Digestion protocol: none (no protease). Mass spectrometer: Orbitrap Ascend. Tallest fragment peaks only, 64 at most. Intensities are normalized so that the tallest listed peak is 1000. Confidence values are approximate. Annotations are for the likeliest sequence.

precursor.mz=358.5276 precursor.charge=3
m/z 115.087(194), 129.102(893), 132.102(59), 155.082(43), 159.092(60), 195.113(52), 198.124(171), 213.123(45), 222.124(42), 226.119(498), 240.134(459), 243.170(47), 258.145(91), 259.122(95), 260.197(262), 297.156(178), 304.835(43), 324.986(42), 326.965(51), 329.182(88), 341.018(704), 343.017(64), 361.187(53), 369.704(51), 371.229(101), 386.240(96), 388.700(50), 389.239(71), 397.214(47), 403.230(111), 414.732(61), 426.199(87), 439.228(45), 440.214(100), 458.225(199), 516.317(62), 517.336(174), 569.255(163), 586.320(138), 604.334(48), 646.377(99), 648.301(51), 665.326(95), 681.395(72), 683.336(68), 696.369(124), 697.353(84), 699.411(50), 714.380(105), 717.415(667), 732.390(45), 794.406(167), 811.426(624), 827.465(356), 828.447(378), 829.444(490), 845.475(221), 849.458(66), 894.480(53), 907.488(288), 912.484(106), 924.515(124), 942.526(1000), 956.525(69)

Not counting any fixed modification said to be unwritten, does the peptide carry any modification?
The answer is no.

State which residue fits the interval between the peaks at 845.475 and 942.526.
It works out to 97.051, which fits proline (P) (residue mass 97.053).

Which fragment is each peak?
132.102 y_1 +L
260.197 y_2 +K
389.239 y_3 +E
517.336 y_4 +K
646.377 y_5 +E
717.415 y_6 +A
845.475 y_7 +Q
942.526 y_8 +P
243.170 y_2-NH3
371.229 y_3-H2O
699.411 y_6-H2O
827.465 y_7-H2O
828.447 y_7-NH3
924.515 y_8-H2O
297.156 internal PQA
329.182 internal AEK
386.240 internal KEK
426.199 internal PQAE
458.225 internal AEKE
683.336 internal PQAEKE

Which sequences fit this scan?
  MPQAEKEKL, firm, 99%

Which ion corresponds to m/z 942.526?
The ion at m/z 942.526 is y_8, corresponding to the last 8 residues (PQAEKEKL), charge 1+.